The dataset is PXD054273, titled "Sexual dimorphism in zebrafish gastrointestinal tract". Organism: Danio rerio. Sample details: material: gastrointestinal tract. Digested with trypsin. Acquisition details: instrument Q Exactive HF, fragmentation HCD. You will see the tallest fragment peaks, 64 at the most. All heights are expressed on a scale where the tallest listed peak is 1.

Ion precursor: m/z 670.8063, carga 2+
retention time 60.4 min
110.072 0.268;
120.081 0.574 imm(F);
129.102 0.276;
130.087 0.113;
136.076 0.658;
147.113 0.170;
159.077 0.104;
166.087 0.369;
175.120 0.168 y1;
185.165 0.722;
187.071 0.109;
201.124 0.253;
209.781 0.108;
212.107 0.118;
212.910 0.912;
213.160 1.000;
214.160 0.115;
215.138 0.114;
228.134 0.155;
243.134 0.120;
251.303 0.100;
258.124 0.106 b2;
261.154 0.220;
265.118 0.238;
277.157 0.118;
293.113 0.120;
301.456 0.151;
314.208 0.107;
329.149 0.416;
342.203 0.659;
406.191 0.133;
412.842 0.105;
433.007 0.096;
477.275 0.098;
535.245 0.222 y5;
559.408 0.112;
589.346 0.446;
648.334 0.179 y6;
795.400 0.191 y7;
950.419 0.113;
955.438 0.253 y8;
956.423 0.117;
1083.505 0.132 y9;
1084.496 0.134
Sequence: AWQC[+57.0215]FLSSADR (99%)
Mods: carbamidomethylation on C4
Theoretical neutral mass: 1339.5979 Da
Mass error: +0.1 ppm
Explained intensity: 17%
Cleavages seen: 6 of 10
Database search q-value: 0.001
Protein match: Protein kinase C and casein kinase substrate in neurons protein 3 (si:ch211-51c14.1, F1R2D9)
Protein positions: 82-92
Neutral mass: 1339.598 Da
Residues whose order the peaks leave open: A1-W2, S7-D10